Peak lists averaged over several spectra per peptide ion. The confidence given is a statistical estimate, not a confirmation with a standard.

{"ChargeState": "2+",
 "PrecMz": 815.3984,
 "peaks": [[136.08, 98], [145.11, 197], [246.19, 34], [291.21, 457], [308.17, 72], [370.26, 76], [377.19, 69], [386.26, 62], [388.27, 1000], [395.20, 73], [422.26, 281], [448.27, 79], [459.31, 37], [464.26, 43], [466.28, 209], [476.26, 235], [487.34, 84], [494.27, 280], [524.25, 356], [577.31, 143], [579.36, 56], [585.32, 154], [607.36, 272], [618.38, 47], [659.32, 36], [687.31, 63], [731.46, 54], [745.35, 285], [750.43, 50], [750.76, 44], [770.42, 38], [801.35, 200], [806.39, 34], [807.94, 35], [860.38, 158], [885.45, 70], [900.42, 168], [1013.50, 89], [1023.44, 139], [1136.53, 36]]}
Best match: (itraq4)-YSVLYDC(cam)YMK(itraq4) - 99%
PTMs: an iTRAQ 4-plex tag on the N-terminus, carbamidomethylation on C7 and an iTRAQ 4-plex tag on K10
Theoretical neutral mass: 1628.7822 Da
Matched intensity: 54%
Backbone bonds with an ion: 9 of 9
Peak labels: 136.08 Y immonium | 145.11 cleaved tag | 291.21 y1 | 308.17 b1 | 377.19 b2-H2O | 395.20 b2 | 422.26 y2 | 466.28 a3 | 476.26 b3-H2O | 494.27 b3 | 579.36 a4 | 585.32 y3 | 607.36 b4 | 745.35 y4 | 770.42 b5 | 806.39 p-H2O^2+ | 860.38 y5 | 885.45 b6 | 1023.44 y6 | 1136.53 y7

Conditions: Organism: Plasmodium falciparum. The method of fragmentation was HCD.